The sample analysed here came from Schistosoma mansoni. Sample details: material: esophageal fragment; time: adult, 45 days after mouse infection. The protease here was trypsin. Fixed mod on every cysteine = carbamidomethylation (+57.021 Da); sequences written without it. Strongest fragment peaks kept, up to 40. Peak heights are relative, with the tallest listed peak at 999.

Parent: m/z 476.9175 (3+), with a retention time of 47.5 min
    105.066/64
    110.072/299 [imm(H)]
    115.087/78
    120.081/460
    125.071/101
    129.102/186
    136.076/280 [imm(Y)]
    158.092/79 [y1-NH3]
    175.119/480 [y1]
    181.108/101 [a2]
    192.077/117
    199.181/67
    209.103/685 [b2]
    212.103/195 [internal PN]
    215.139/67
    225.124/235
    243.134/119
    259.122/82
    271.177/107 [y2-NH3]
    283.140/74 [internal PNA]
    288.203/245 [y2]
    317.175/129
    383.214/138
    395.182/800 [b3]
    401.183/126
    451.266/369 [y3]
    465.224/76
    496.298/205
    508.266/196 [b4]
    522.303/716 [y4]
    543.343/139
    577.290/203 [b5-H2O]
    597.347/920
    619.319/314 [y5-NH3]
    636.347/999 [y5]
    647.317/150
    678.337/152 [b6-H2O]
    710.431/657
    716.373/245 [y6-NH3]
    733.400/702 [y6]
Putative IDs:
  AHWLSTPNAYLR (prob. 99%)
Mods: none
Monoisotopic mass: 1427.7310 Da
Mass error: -0.2 ppm
Share of listed intensity explained: 64%
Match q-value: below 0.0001
Protein's organism: Schistosoma mansoni
Stretches of unproven order: A1-H2, S5-T6